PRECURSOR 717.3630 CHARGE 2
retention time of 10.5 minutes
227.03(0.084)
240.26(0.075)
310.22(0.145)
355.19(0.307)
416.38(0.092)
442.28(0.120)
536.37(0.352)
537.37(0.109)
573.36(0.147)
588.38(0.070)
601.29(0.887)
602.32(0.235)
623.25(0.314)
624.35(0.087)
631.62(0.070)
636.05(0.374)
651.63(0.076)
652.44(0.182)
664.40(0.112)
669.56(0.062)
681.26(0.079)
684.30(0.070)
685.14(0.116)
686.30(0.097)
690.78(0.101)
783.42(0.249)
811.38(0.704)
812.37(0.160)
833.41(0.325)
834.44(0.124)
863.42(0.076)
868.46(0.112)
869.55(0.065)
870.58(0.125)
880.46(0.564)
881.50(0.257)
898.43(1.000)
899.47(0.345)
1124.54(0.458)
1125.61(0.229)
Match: MQRGQPLSPEKY [99%]
PTMs: none
Elemental formula: C62H100N18O19S
Calculated monoisotopic mass: 1432.7133 Da
Mass error: -1.3 ppm
Cleavages seen: 6 of 11
Source protein: Immunoglobulin heavy constant mu (IGHM, P01871)
Residues: 366-377
Taxon: Homo sapiens
Precursor neutral mass: 1432.711 Da
Stretches of unproven order: Q2-R3, G4-Q5, P6-L7, P9-E10, K11-Y12
Annotation:
* 310.22 = y2
* 416.38 = b3
* 536.37 = y4
* 537.37 = y4 M+1
* 573.36 = a5
* 601.29 = b5
* 602.32 = b5 M+1
* 623.25 = y5
* 624.35 = y5 M+1
* 651.63 = y11^2
* 681.26 = b6-NH3
* 783.42 = a7
* 811.38 = b7
* 812.37 = b7 M+1
* 833.41 = y7
* 834.44 = y7 M+1
* 880.46 = b8-H2O
* 881.50 = b8-H2O M+1
* 898.43 = b8
* 899.47 = b8 M+1
* 1124.54 = b10
* 1125.61 = b10 M+1

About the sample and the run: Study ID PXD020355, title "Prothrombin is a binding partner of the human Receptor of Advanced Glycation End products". The sample is from Homo sapiens. The sample: material: plasma; extract: pull-down eluate, SDS-PAGE gel band, trypsin and chymotrypsin in-gel digest; fraction: gel spot 14. Digestion of the proteins employed chymotrypsin. Fragmentation: CID; instrument: LTQ Orbitrap. Fragments were measured at unit resolution, so match them within 0.5 m/z.